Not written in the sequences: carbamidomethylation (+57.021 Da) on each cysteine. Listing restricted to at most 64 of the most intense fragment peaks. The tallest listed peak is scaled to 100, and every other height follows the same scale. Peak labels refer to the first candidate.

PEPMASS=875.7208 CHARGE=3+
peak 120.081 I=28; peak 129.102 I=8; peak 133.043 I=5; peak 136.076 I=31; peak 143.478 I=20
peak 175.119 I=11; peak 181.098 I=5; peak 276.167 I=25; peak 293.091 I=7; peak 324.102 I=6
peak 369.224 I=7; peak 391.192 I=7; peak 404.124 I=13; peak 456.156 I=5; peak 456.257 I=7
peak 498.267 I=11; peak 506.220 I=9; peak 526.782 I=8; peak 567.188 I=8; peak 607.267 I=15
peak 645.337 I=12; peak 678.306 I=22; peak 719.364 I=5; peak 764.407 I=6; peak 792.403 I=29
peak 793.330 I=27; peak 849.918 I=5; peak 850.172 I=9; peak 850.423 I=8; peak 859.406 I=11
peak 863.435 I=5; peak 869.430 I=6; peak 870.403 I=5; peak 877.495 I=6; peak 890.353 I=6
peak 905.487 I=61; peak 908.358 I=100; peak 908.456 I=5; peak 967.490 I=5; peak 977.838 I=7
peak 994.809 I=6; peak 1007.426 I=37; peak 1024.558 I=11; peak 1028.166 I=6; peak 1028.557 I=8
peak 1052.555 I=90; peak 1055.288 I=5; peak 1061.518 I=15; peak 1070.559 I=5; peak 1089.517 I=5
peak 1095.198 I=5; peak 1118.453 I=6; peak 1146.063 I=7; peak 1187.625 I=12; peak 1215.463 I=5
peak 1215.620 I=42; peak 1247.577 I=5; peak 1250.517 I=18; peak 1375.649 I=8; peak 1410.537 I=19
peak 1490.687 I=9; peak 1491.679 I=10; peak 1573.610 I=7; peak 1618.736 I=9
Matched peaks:
mz,ion
175.119,y1 +R
276.167,y2 +T
391.192,y3 +D
506.220,y4 +D
607.267,y5 +T
678.306,y6 +A
793.330,y7 +D
908.358,y8 +D
1007.426,y9 +V
1250.517,y11 +DQ
1410.537,y12 +C
1573.610,y13 +Y
498.267,b4
645.337,b5 +F
792.403,b6 +F
905.487,b7 +L
1052.555,b8 +F
526.782,b8^2+
1215.620,b9 +Y
1375.649,b10 +C
1490.687,b11 +D
1618.736,b12 +Q
859.406,b13^2+ +V
890.353,y8-H2O
1118.453,y10-NH3
764.407,a6
877.495,a7
1024.558,a8
1187.625,a9
324.102,internal-YC
404.124,internal-CDQ
567.188,internal-YCDQ
120.081,Imm-F
133.043,Imm-C(cam)
136.076,Imm-Y
1491.679,b11 isotope
Candidate peptides: {"(+26)-RISDFFLFYCDQVDDATDDTR": "45%"}
Measured neutral mass: 2624.141 Da

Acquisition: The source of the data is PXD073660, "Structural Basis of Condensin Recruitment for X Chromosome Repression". Sample species: Caenorhabditis elegans. Recorded for this sample: treatment: BS3 cross-linking; dose: 0.5 mM BS3; extract: in-gel trypsin digest of cross-linked bands. Cleavage enzyme: trypsin. The data come from Orbitrap Ascend.